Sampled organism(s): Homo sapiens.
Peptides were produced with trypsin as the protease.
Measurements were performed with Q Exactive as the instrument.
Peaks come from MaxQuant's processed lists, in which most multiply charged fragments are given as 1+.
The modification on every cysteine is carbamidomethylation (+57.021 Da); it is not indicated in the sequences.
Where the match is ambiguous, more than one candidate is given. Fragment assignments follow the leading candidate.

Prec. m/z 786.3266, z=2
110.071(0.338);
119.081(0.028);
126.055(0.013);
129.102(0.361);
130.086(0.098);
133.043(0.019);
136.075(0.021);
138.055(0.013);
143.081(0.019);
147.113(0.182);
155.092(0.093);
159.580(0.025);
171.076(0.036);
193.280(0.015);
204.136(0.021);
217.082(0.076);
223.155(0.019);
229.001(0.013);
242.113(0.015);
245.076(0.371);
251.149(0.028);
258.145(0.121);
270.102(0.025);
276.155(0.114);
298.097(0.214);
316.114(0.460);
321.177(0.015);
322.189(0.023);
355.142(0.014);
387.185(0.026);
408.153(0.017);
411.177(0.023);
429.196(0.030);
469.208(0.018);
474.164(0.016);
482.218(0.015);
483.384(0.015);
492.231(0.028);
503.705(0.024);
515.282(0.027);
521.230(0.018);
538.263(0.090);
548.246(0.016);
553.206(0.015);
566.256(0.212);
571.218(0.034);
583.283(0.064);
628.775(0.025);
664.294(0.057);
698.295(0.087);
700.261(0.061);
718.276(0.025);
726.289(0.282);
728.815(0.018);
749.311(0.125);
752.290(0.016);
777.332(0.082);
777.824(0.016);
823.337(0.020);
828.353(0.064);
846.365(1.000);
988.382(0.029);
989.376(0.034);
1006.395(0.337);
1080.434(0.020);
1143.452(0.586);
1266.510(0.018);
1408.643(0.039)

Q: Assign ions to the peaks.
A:
* 846.365 = y7
* 1143.452 = y9
* 316.114 = b3
* 245.076 = b2
* 129.102 = y1-H2O
* 110.071 = Imm-H
* 1006.395 = y8
* 726.289 = b6
* 298.097 = int HC
* 566.256 = b5
* 147.113 = y1
* 749.311 = y6
* 258.145 = y2-H2O
* 276.155 = y2
* 130.086 = y1-NH3
* 538.263 = a5
* 698.295 = a6
* 777.332 = p-H2O^2
* 217.082 = a2
* 828.353 = y7-H2O
* 700.261 = int PPCSEE
* 664.294 = y11^2
* 571.218 = int PPCSE
* 989.376 = y8-NH3
* 429.196 = b4
* 988.382 = y8-H2O
* 492.231 = y4
* 251.149 = int IH
* 387.185 = y3-H2O
* 270.102 = int HC-CO
* 628.775 = y10^2
* 503.705 = y8^2
* 322.189 = int AIH
* 1080.434 = b9
* 823.337 = b7
* 133.043 = Imm-C(cam)
* 223.155 = int IH-CO
* 728.815 = y12^2
* 548.246 = b5-H2O
* 474.164 = int PCSE
* 777.824 = p-NH3^2
* 482.218 = int AIHC
* 355.142 = int CPP

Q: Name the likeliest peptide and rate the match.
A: {"DEAIHCPPCSEEK": "confident, 99%"}

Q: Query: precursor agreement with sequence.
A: The m/z calculates to 786.3269, so the error is -0.3 ppm.

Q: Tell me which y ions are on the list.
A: y1, y2, y4, y6, y7, y8, y9, y10, y11 and y12.

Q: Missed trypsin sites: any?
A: No site was missed.